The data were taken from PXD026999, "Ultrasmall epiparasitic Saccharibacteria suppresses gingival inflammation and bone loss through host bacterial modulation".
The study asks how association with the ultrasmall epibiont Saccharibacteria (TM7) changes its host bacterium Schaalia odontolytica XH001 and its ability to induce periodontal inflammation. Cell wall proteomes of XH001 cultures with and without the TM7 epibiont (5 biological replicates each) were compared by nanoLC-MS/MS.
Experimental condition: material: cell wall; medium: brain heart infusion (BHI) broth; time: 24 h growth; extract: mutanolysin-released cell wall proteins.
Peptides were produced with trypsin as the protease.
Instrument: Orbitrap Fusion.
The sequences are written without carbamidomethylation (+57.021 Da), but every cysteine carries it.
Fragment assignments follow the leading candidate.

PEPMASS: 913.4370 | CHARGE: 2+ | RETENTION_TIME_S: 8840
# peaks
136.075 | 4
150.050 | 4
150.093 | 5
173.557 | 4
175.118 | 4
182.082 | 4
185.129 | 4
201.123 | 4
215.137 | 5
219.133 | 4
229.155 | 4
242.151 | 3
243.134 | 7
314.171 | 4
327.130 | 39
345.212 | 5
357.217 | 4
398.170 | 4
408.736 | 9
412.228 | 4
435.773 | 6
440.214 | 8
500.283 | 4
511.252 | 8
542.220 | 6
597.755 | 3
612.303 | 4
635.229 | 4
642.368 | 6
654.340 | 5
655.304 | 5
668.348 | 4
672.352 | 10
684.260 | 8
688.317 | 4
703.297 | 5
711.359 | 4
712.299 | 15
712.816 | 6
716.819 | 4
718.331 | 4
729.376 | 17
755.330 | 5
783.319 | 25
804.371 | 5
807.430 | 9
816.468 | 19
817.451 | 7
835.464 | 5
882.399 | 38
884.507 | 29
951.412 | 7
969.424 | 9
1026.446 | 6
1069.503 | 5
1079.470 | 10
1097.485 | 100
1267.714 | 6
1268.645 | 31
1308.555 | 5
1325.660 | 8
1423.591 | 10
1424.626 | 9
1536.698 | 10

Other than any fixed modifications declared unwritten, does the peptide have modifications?
Nope.

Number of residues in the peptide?
18 residues.

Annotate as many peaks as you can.
219.13,y2 +SL
729.38,y7
684.26,b6
783.32,b7 +V
882.40,b8 +V
969.42,b9 +S
1026.45,b10 +G
1097.49,b11 +A
1423.59,b14 +PND
712.30,b14 2+
1536.70,b15 +L
804.37,b16 2+ +A
201.12,y2-H2O
711.36,y7-H2O
951.41,b9-H2O
1079.47,b11-H2O
703.30,b14-H2O 2+
755.33,a7
185.13,int(LA)
327.13,int(PND)
440.21,int(PNDL)
511.25,int(PNDLA)

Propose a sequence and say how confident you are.
#1 NDTDTHVVSGAPNDLASL, near certain

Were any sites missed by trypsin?
Missed cleavages: none.

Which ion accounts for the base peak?
m/z 1097.485 is due to b11, that is, the first 11 residues (NDTDTHVVSGA), charge 1+.